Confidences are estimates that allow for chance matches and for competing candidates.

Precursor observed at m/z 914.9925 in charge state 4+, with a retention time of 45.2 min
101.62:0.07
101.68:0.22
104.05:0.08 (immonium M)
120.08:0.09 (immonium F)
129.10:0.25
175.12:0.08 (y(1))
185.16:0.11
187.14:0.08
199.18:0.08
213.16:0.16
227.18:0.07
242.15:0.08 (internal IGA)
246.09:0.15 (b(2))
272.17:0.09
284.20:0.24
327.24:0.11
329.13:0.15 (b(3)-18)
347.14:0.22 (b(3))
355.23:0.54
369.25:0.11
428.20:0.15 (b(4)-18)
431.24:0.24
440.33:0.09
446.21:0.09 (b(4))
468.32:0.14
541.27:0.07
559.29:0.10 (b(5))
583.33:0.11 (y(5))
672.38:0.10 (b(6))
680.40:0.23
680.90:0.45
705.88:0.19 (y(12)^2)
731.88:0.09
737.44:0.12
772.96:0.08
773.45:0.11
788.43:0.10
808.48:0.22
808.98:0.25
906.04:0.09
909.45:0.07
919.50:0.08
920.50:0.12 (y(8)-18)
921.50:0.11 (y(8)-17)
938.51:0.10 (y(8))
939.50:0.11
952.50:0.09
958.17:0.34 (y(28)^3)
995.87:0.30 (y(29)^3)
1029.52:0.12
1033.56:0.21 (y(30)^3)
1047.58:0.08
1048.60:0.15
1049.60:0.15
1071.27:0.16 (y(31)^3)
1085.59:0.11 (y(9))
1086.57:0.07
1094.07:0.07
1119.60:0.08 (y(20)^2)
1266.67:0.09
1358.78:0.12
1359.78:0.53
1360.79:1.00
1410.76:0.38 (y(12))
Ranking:
#1 MNTVLIIGAGGVGHVVANKCAQLPDIFQNIHLASR: 0.90
Theoretical neutral mass: 3655.9443 Da; Precursor mass error: -0.9 ppm; Explained intensity: 33%; Bond coverage: 12 of 34; Precursor neutral mass: 3655.941 Da; Residues whose order the peaks leave open: M1-N2, G8-V15, V16-L23, P24-I26, Q28-I30, H31-S34
Looks chimeric with: IVAALPTIKFLLDQGAR [z=2] - 213.16: b(2) | 284.20: b(3) | 355.23: b(4) | 431.24: y(4) | 468.32: b(5) | 919.50: y(8) | 1358.78: y(12)

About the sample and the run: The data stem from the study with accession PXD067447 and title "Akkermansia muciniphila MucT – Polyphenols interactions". Organism of origin: Akkermansia muciniphila ATCC BAA-835. Conditions of this sample: strain: MucT (ATCC BAA-835); material: cells; medium: basal medium; treatment: vehicle control; time: 12 h. The protein sample was treated with trypsin for digestion. How were the spectra acquired? On Orbitrap Exploris 480, using HCD.